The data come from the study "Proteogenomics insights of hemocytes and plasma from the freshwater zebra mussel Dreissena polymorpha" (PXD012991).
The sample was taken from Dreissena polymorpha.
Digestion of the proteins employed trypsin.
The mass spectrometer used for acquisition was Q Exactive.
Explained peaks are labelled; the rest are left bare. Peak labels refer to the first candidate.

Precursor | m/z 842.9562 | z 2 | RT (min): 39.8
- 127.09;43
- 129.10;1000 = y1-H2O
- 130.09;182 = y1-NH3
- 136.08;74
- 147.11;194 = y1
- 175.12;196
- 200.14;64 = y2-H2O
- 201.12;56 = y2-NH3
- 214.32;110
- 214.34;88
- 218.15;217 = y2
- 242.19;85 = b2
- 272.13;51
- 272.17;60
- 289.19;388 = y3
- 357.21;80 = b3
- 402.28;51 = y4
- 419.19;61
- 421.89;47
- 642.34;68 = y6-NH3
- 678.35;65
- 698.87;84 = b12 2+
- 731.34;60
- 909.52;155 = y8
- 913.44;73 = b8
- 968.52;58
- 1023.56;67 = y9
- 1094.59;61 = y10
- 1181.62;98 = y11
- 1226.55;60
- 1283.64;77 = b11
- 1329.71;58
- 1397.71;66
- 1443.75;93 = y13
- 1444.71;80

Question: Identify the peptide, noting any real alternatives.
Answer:
#1 LKDFSANHLQEIAAK | secure

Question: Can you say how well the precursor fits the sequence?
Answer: Theoretical m/z 842.9545; mass error +2.0 ppm.

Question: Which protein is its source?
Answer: Mitochondrial 3-ketoacyl-coa thiolase (DPMN_008950, A0A9D4N0A8), residues 27 to 41.

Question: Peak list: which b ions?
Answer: b2, b3, b8, b11 and b12.

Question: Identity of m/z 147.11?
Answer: The peak at m/z 147.11 comes from y1, that is, the last residue (K), charge 1+.